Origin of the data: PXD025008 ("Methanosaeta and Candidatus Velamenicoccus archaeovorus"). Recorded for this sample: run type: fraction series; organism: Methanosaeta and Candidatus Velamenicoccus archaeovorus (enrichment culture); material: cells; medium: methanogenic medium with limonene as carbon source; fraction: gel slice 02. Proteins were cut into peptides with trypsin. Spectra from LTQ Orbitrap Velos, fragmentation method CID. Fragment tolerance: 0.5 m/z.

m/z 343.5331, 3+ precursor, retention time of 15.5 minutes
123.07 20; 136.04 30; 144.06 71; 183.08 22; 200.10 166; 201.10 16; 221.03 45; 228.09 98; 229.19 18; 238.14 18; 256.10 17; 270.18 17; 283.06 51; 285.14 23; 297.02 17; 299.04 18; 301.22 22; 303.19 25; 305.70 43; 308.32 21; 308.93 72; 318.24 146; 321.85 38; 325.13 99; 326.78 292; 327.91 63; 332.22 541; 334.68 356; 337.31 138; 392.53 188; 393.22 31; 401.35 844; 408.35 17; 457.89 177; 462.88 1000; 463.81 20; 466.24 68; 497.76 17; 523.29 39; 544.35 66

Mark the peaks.
303.19 → y2 +KR
337.31 → y6^2+
401.35 → y7^2+ +Q
457.89 → y8^2+ +L
200.10 → a2
228.09 → b2 or b4^2+
392.53 → y7-18^2+ or y7-17^2+

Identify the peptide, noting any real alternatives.
NLQVVGDKR (95%)